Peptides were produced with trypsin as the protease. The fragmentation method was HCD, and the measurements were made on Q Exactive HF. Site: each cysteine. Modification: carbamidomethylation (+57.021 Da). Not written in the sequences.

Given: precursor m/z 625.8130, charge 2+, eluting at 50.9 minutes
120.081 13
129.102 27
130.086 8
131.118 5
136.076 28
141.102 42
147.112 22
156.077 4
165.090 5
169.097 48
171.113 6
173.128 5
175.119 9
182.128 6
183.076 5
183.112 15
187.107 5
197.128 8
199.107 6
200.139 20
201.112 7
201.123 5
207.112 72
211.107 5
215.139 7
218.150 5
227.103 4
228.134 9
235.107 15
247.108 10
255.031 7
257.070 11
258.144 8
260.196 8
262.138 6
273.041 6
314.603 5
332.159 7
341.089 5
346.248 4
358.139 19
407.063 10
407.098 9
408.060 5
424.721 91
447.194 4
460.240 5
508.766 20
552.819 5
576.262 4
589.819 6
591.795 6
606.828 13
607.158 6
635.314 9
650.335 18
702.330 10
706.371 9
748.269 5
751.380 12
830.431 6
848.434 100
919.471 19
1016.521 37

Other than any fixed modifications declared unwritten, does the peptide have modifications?
Modifications to report: none.

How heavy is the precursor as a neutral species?
1249.611 Da, from (m/z − 1.00728) × 2.

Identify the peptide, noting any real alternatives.
#1 SFPAPTSSSELK | 99%

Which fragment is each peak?
848.434 = y8, 424.721 = y8^2+, 207.112 = a2, 169.097 = internal PA, 141.102 = internal PA-CO, 1016.521 = y10, 129.102 = y1-H2O, 147.112 = y1, 508.766 = y10^2+, 919.471 = y9, 650.335 = y6, 235.107 = b2, 120.081 = imm F, 751.380 = y7, 260.196 = y2, 130.086 = y1-NH3, 332.159 = b3, 171.113 = internal PT-CO, 199.107 = internal PT, 830.431 = y8-H2O, 460.240 = y9^2+

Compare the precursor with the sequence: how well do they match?
The theoretical value, m/z 625.8168, yields a relative error of -6.1 ppm.

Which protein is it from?
Dymeclin (DYM, Q7RTS9), residues 40 to 51.

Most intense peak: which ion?
For m/z 848.434, the assignment is y8: the last 8 residues (PTSSSELK), charge 1+.